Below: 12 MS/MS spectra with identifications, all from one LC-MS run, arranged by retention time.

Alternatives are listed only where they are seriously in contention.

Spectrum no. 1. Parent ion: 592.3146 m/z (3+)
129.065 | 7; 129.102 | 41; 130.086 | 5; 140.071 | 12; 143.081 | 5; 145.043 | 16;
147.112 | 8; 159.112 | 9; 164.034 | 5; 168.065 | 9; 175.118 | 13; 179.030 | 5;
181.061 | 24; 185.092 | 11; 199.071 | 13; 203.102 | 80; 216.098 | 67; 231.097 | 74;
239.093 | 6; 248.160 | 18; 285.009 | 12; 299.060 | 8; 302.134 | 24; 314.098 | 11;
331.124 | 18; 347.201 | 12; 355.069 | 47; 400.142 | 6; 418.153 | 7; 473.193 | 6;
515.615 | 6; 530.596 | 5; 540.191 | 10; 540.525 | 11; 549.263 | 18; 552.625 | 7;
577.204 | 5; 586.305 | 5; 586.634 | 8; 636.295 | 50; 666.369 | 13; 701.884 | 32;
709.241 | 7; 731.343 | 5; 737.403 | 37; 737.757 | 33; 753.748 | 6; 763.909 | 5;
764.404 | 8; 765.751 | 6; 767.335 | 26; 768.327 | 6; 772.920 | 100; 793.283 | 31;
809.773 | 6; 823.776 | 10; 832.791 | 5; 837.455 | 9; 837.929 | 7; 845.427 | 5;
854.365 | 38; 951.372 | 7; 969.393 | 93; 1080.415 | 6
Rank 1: TEAAATTRKPESNAVTK, very high, 99%
Peak identities:
| m/z | ion |
|---|---|
| 129.102 | y1-H2O |
| 130.086 | y1-NH3 |
| 147.112 | y1 |
| 203.102 | a2 |
| 231.097 | b2 |
| 248.160 | y2 |
| 302.134 | b3 |
| 515.615 | y15³⁺ |
| 586.305 | parent-H2O³⁺ |
| 586.634 | parent-NH3³⁺ |
| 666.369 | y12²⁺ |
| 701.884 | y13²⁺ |
| 737.403 | y14²⁺ |
| 763.909 | y15-H2O²⁺ |
| 764.404 | y15-H2O²⁺ M+1 |
| 772.920 | y15²⁺ |
| 845.427 | y8 |
Likely interfering peptide: SQDSMSSDTAR [z=2] - y1 175.118, b2 216.098, b3 331.124, y3 347.201, b4 418.153, y5 549.263, y6 636.295, y7 767.335, y8 854.365, y9 969.393

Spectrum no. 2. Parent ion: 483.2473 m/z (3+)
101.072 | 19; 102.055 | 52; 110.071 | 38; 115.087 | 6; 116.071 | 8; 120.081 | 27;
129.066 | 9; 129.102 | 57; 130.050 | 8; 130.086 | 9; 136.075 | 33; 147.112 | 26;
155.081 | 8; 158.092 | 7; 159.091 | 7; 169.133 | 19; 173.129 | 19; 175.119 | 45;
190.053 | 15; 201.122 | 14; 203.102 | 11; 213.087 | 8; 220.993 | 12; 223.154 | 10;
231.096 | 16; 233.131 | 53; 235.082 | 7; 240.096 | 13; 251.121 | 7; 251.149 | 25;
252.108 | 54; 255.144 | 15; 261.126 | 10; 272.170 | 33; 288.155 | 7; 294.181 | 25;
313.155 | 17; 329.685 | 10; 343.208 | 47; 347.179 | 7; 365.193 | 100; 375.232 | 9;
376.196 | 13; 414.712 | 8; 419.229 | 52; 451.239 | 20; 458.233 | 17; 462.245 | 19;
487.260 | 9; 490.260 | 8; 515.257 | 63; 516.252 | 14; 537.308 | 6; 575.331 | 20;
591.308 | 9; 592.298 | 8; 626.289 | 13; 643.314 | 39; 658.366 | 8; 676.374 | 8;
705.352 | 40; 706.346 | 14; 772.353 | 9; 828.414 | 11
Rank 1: NHIPITEQGDAPR, very high, 99%
Peak identities:
| m/z | ion |
|---|---|
| 101.072 | immonium Q |
| 102.055 | immonium E |
| 110.071 | immonium H |
| 158.092 | y1-NH3 |
| 175.119 | y1 |
| 203.102 | internal TE-CO |
| 213.087 | internal TE-H2O |
| 223.154 | internal HI-CO |
| 231.096 | internal TE |
| 235.082 | b2-NH3 |
| 251.149 | internal HI |
| 252.108 | b2 |
| 255.144 | y2-NH3 |
| 272.170 | y2 |
| 313.155 | y6-H2O²⁺ |
| 329.685 | b6-H2O²⁺ |
| 343.208 | y3 |
| 347.179 | b3-H2O |
| 365.193 | b3 |
| 458.233 | y4 |
| 462.245 | b4 |
| 515.257 | y5 |
| 575.331 | b5 |
| 626.289 | y6-NH3 |
| 643.314 | y6 |
| 658.366 | b6-H2O |
| 676.374 | b6 |
| 772.353 | y7 |
Likely interfering peptide: M(ox)INTDLSR [z=2] - b2 261.126, y3 375.232, y4 490.260, y5 591.308, y6 705.352

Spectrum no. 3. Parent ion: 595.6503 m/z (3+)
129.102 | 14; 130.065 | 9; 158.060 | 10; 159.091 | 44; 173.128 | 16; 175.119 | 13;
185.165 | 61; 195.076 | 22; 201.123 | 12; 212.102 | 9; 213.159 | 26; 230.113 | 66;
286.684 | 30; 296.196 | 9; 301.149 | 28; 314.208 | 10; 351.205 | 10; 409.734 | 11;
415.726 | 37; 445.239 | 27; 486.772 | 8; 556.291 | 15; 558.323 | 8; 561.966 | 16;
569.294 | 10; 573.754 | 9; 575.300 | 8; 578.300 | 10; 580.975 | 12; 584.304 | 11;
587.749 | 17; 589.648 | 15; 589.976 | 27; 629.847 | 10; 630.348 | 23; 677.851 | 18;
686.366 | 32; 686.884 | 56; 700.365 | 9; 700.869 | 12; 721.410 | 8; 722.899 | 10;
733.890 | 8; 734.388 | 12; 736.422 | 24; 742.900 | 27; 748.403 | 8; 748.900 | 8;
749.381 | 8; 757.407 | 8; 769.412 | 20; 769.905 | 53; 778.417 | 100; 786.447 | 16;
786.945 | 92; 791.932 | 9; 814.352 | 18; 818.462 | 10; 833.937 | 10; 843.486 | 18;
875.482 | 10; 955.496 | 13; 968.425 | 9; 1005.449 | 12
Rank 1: TQALAQARDEEQRLR, very high, 99%
Peak identities:
| m/z | ion |
|---|---|
| 175.119 | y1 |
| 212.102 | b2-H2O |
| 230.113 | b2 |
| 286.684 | y4²⁺ |
| 301.149 | b3 |
| 351.205 | y5²⁺ |
| 415.726 | y6²⁺ |
| 561.966 | y14³⁺ |
| 578.300 | y9-NH3²⁺ |
| 589.648 | parent-H2O³⁺ |
| 589.976 | parent-NH3³⁺ |
| 733.890 | y12-H2O²⁺ |
| 734.388 | y12-NH3²⁺ |
| 742.900 | y12²⁺ |
| 769.412 | y13-H2O²⁺ |
| 769.905 | y13-NH3²⁺ |
| 778.417 | y13²⁺ |
| 833.937 | y14-NH3²⁺ |
| 955.496 | b9 |

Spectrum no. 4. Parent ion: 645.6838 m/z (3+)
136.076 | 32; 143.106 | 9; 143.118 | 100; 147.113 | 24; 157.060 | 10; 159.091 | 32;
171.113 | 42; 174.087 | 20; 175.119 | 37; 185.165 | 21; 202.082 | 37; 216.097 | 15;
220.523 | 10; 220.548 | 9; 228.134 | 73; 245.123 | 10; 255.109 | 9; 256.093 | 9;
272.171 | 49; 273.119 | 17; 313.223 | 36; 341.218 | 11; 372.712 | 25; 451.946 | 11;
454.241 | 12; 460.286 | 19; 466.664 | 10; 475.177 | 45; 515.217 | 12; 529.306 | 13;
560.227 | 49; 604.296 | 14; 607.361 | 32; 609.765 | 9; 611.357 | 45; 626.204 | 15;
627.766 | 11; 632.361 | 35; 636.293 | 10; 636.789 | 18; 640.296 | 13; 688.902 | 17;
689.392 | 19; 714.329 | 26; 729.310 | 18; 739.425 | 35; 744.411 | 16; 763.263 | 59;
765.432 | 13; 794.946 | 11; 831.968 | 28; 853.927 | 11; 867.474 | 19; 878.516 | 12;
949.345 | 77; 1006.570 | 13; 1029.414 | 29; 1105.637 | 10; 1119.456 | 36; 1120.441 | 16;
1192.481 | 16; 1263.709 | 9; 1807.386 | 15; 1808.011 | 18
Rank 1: NSAGQTLSAVQLHVKEPR, very high, 99%
Peak identities:
| m/z | ion |
|---|---|
| 174.087 | a2 |
| 175.119 | y1 |
| 202.082 | b2 |
| 216.097 | internal SAG |
| 245.123 | a3 |
| 255.109 | b3-H2O |
| 256.093 | b3-NH3 |
| 272.171 | y2 |
| 273.119 | b3 |
| 341.218 | internal VQL |
| 529.306 | y4 |
| 611.357 | y5-NH3 |
| 632.361 | y11²⁺ |
| 688.902 | y12²⁺ |
| 739.425 | y13²⁺ |
| 765.432 | y6 |
| 794.946 | y14-NH3²⁺ |
| 831.968 | y15²⁺ |
| 867.474 | y16²⁺ |
| 878.516 | y7 |
| 1006.570 | y8 |
| 1105.637 | y9 |
| 1263.709 | y11 |

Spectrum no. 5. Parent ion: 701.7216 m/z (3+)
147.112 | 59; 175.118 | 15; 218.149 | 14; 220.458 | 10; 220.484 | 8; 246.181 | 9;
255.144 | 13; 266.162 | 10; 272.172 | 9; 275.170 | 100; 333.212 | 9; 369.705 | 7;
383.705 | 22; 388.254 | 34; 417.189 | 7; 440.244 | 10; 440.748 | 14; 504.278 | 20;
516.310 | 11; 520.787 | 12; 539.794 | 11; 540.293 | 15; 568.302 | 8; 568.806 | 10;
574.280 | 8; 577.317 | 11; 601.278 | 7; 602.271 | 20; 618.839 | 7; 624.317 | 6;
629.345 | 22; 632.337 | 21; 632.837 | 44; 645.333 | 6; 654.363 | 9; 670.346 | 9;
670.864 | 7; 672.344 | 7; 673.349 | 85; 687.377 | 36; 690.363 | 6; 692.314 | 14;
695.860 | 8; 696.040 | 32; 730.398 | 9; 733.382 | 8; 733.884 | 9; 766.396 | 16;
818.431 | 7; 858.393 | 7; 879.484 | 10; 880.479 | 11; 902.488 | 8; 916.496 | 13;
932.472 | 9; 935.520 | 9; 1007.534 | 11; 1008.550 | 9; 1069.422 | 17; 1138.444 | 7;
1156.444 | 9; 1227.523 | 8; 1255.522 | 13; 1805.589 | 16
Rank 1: RVQGAAFPGRQPAELGPVPR, high, 90%
Peak identities:
| m/z | ion |
|---|---|
| 175.118 | y1 |
| 255.144 | y2-NH3 |
| 272.172 | y2 |
| 520.787 | b10²⁺ |
| 687.377 | y13²⁺ |
| 696.040 | parent-NH3³⁺ |
| 730.398 | b7 |
| 733.382 | b14²⁺ |
| 733.884 | b14²⁺ M+1 |
| 818.431 | b16²⁺ |
| 916.496 | b18²⁺ |
| 935.520 | y9 |

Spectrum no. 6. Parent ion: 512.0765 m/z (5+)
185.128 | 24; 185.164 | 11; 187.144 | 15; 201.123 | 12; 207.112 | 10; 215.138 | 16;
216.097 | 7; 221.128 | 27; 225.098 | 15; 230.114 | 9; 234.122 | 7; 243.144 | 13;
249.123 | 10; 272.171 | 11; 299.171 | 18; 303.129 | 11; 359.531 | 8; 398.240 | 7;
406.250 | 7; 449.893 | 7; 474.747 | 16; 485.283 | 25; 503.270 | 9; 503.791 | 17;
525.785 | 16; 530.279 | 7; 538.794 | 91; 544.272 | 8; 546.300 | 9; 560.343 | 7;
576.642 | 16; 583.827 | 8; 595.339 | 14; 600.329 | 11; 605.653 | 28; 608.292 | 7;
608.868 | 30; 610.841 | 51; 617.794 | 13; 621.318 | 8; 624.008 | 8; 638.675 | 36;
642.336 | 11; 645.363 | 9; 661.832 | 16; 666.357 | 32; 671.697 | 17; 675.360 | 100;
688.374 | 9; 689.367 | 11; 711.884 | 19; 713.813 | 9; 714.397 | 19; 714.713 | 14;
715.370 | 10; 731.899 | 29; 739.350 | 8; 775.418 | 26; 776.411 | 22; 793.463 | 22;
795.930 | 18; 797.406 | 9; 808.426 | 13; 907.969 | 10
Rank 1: SSQIGAVVSHQSSVIPDREYLRK, high, 90%
Peak identities:
| m/z | ion |
|---|---|
| 299.171 | internal QIG |
| 303.129 | b3 |
| 359.531 | y8³⁺ |
| 474.747 | b10-H2O²⁺ |
| 530.279 | y8-NH3²⁺ |
| 538.794 | y8²⁺ |
| 544.272 | b6 |
| 576.642 | y14³⁺ |
| 595.339 | y9²⁺ |
| 605.653 | y15³⁺ |
| 638.675 | y16³⁺ |
| 671.697 | y17³⁺ |
| 731.899 | y12²⁺ |
| 795.930 | y13²⁺ |
| 907.969 | y15²⁺ |

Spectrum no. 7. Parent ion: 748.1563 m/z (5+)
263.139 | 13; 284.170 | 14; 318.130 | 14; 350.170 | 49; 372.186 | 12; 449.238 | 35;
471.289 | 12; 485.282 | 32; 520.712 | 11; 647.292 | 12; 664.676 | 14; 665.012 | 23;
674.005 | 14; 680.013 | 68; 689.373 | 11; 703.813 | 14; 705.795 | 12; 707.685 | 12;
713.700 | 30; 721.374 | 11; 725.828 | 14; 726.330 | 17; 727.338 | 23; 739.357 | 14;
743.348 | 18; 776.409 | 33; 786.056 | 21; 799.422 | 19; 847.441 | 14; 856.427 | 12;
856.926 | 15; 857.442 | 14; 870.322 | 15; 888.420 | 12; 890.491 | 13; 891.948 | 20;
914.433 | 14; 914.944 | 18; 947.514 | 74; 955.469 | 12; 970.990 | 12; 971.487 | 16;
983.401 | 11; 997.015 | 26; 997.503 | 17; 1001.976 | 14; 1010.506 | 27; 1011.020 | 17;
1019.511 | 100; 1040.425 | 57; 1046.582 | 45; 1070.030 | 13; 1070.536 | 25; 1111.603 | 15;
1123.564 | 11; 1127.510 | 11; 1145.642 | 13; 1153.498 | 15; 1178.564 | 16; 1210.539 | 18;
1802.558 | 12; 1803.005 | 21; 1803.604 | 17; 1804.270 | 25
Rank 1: AVTDTHENGDLGTASETPLDDGASKLDDLHTLYHK, high, 90%
Peak identities:
| m/z | ion |
|---|---|
| 284.170 | y2 |
| 318.130 | internal TDT |
| 520.712 | b10²⁺ |
| 647.292 | b13-H2O²⁺ |
| 680.013 | y18³⁺ |
| 713.700 | y19³⁺ |
| 726.330 | b15-H2O²⁺ |
| 799.422 | y14²⁺ |
| 856.926 | y15²⁺ |
| 914.433 | y16²⁺ |
| 970.990 | y17²⁺ |
| 971.487 | y17²⁺ M+1 |
| 1010.506 | y18-H2O²⁺ |
| 1011.020 | y18-NH3²⁺ |
| 1019.511 | y18²⁺ |
| 1040.425 | b10 |
| 1070.030 | y19²⁺ |
| 1070.536 | y19²⁺ M+1 |
| 1123.564 | y9-H2O |
| 1153.498 | b11 |
| 1210.539 | b12 |

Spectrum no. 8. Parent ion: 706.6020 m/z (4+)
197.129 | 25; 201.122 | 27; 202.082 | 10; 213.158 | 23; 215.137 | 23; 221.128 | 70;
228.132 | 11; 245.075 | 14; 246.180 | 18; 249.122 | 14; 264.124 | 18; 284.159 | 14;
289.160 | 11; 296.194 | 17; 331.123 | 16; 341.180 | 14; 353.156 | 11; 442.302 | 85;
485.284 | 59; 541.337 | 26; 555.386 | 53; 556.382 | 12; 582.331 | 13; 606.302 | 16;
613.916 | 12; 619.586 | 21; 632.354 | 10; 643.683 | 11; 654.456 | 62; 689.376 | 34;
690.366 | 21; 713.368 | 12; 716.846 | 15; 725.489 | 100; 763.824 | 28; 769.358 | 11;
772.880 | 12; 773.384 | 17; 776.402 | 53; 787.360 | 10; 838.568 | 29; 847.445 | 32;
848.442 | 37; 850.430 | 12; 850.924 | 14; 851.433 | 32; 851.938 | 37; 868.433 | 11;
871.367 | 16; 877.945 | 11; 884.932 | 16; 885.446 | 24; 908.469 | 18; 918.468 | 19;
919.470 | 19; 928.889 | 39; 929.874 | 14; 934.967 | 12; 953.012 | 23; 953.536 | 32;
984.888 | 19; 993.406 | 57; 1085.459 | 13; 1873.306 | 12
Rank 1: TNHEDSDKDHSFLTNDELAVLPVVK, high, 90%
Peak identities:
| m/z | ion |
|---|---|
| 246.180 | y2 |
| 296.194 | internal PVV |
| 331.123 | internal TND |
| 353.156 | b3 |
| 442.302 | y4 |
| 555.386 | y5 |
| 619.586 | b16³⁺ |
| 654.456 | y6 |
| 725.489 | y7 |
| 763.824 | b13²⁺ |
| 838.568 | y8 |
| 871.367 | b15²⁺ |
| 928.889 | b16²⁺ |
| 984.888 | b17-NH3²⁺ |
| 993.406 | b17²⁺ |
| 1085.459 | b19²⁺ |

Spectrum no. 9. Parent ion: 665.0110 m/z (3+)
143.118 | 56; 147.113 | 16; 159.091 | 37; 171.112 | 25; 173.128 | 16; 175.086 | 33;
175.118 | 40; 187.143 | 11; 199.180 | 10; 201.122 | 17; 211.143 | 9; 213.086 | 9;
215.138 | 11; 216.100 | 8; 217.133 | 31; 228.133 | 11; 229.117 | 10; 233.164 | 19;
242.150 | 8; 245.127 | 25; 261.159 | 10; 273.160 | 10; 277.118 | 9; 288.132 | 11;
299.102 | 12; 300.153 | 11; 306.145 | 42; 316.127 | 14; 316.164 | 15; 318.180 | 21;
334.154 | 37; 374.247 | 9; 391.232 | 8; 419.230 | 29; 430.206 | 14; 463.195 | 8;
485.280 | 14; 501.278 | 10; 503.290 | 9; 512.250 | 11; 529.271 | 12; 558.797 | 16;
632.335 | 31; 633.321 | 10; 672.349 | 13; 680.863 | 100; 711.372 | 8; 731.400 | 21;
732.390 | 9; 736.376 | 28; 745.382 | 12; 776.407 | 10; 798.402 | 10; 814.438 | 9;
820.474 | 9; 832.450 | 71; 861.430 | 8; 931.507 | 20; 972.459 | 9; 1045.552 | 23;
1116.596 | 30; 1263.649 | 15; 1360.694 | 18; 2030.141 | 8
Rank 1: GIFWEPFANVTVEEAKR, very high, 99%
Peak identities:
| m/z | ion |
|---|---|
| 143.118 | a2 |
| 159.091 | immonium W |
| 171.112 | b2 |
| 173.128 | internal VT-CO |
| 175.118 | y1 |
| 201.122 | internal VT |
| 217.133 | internal PF-CO |
| 229.117 | internal VE |
| 233.164 | internal IF-CO |
| 245.127 | internal PF |
| 261.159 | internal IF |
| 288.132 | internal WE-CO |
| 316.127 | internal WE |
| 316.164 | internal PFA |
| 318.180 | b3 |
| 334.154 | internal FW |
| 374.247 | y3 |
| 430.206 | internal PFAN |
| 463.195 | internal FWE |
| 485.280 | y4-H2O |
| 503.290 | y4 |
| 529.271 | internal PFANV |
| 558.797 | y10²⁺ |
| 632.335 | y5 |
| 672.349 | y12-NH3²⁺ |
| 680.863 | y12²⁺ |
| 731.400 | y6 |
| 736.376 | y13-H2O²⁺ |
| 745.382 | y13²⁺ |
| 814.438 | y7-H2O |
| 832.450 | y7 |
| 931.507 | y8 |
| 1045.552 | y9 |
| 1116.596 | y10 |
| 1263.649 | y11 |
| 1360.694 | y12 |

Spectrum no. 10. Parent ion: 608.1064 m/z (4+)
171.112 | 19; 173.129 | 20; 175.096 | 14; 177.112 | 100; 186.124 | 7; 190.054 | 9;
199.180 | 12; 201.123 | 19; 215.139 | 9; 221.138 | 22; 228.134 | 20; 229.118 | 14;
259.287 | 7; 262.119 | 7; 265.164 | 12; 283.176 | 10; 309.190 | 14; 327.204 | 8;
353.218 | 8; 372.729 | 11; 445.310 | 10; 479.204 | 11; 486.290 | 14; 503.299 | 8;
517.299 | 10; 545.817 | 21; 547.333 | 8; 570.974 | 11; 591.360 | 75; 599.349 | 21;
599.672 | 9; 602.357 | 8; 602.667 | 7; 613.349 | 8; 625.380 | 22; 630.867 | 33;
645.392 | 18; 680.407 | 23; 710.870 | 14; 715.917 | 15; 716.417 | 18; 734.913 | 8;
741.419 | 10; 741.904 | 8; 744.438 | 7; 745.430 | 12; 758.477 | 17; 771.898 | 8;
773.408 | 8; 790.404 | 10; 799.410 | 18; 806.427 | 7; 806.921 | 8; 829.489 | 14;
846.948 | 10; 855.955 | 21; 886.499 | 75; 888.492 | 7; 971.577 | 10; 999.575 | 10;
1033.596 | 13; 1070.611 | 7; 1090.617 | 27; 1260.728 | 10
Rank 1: IGRLANFGGLAVGLGFGALAEVAKK, very high, 99%
Peak identities:
| m/z | ion |
|---|---|
| 171.112 | b2 |
| 228.134 | internal GGL |
| 262.119 | internal FGG |
| 327.204 | internal VGLG |
| 445.310 | y4 |
| 517.299 | y10²⁺ |
| 545.817 | y11²⁺ |
| 602.357 | y12²⁺ |
| 625.380 | b6 |
| 630.867 | y13²⁺ |
| 645.392 | y6 |
| 680.407 | y14²⁺ |
| 715.917 | y15²⁺ |
| 716.417 | y15²⁺ M+1 |
| 758.477 | y7 |
| 829.489 | y18²⁺ |
| 886.499 | b9 |
| 971.577 | a10 |
| 999.575 | b10 |
| 1033.596 | y10 |
| 1070.611 | b11 |
| 1090.617 | y11 |
| 1260.728 | y13 |

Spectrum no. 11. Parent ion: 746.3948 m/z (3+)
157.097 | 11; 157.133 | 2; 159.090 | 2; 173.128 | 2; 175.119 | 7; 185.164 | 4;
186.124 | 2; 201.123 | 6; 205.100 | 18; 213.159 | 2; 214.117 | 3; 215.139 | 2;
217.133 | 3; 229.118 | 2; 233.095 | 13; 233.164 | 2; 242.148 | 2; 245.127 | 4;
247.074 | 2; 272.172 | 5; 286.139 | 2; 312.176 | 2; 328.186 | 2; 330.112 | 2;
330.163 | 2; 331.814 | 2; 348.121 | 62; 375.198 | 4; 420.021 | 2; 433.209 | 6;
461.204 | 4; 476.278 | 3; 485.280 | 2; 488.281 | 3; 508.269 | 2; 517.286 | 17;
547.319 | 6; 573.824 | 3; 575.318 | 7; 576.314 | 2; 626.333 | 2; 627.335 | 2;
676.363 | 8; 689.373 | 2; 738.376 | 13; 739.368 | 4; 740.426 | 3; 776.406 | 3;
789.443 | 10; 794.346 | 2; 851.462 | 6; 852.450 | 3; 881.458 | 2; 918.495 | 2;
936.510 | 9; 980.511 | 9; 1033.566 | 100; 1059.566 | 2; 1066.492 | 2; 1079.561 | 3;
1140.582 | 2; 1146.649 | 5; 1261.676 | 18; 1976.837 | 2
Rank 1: GKNVDLISETTVELYSLAER, very high, 99%
Peak identities:
| m/z | ion |
|---|---|
| 175.119 | y1 |
| 186.124 | b2 |
| 272.172 | a3 |
| 375.198 | y3 |
| 488.281 | y4 |
| 575.318 | y5 |
| 627.335 | b6 |
| 738.376 | y6 |
| 740.426 | b7 |
| 851.462 | y7 |
| 980.511 | y8 |
| 1079.561 | y9 |
| 1140.582 | b11-H2O |

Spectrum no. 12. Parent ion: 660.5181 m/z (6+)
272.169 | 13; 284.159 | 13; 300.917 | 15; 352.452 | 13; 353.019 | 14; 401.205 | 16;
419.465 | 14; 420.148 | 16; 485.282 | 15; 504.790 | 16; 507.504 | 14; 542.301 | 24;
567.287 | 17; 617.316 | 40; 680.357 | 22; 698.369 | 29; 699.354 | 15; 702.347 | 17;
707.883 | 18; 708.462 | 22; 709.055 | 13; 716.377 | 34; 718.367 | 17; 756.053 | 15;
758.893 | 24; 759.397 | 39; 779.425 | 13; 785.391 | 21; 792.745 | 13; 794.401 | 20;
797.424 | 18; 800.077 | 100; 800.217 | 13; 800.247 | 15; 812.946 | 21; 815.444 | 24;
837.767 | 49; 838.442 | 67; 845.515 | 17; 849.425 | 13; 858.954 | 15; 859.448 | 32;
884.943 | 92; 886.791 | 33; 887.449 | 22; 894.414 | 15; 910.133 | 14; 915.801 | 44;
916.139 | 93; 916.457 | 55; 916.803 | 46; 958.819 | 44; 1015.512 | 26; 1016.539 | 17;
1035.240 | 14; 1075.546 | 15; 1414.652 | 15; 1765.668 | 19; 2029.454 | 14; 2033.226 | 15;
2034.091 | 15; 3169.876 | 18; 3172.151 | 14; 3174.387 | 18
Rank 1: VTTLSDVVVGLESFIGSERETNPLYKDYHGLIHIR, high, 90%
Peak identities:
| m/z | ion |
|---|---|
| 284.159 | b3-H2O |
| 504.790 | y8²⁺ |
| 542.301 | y13³⁺ |
| 617.316 | b6 |
| 698.369 | b7-H2O |
| 707.883 | y11²⁺ |
| 708.462 | y6 |
| 709.055 | y17³⁺ |
| 716.377 | b7 |
| 800.077 | y20³⁺ |
| 812.946 | y13²⁺ |
| 815.444 | b8 |
| 837.767 | y21³⁺ |
| 845.515 | y7 |
| 886.791 | y22³⁺ |
| 915.801 | y23³⁺ |
| 916.139 | y23³⁺ M+1 |
| 958.819 | y24³⁺ |
| 1015.512 | y26³⁺ |

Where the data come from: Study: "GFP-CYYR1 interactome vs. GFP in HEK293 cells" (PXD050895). Biological source: Homo sapiens. Experimental condition: strain: HEK293; material: cell lysate; extract: GFP-Trap affinity pull-down. Digestion of the proteins employed trypsin. The fragmentation method was HCD, and the measurements were made on Q Exactive HF-X.